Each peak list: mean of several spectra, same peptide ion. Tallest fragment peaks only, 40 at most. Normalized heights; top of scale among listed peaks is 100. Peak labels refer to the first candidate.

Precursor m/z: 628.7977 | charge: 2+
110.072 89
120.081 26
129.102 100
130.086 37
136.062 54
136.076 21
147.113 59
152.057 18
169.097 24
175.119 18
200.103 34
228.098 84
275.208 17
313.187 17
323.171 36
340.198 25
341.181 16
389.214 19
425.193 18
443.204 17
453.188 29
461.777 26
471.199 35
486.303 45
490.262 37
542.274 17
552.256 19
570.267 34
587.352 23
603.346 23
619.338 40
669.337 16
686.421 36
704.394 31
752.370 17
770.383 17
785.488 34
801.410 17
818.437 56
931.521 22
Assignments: y1 at 147.113; y3 at 389.214; y4 at 490.262; y5 at 603.346; y6 at 704.394; y7 at 818.437; y8 at 931.521; y1-H2O at 129.102; y1-NH3 at 130.086; y7-NH3 at 801.410; b3-H3PO4 at 228.098; b4-H3PO4 at 341.181
Putative IDs:
- SS[Phospho]ALNTLTNQK | leaning
- S[Phospho]SALNTLTNQK | doubtful
The site of the modification is ambiguous.

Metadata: Origin (species): Escherichia coli. Precursor fragmentation: HCD.